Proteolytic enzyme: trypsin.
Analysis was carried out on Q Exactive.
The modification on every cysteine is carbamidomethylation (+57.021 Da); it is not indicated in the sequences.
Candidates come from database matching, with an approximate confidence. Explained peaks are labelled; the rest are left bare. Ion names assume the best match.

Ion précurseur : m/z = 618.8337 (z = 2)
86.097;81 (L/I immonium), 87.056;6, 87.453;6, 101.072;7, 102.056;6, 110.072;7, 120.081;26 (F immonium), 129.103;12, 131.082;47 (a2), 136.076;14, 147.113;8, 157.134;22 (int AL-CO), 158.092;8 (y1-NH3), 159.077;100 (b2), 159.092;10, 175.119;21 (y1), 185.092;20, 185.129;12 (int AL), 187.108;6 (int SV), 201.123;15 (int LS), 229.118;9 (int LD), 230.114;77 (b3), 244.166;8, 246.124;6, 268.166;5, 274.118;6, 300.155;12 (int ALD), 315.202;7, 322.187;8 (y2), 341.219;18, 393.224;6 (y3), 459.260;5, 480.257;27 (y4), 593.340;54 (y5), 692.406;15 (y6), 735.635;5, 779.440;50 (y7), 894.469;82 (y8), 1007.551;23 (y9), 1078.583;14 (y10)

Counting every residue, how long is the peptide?
The peptide has 12 residues.

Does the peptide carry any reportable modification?
No modifications to list.

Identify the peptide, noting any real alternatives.
SAALDSVLSAFR (0.99)

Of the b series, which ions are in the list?
b2 and b3.

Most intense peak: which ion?
Ion: b2. m/z: 159.077. Corresponds to the first 2 residues (SA), charge 1+.

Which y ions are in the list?
y1, y2, y3, y4, y5, y6, y7, y8, y9 and y10.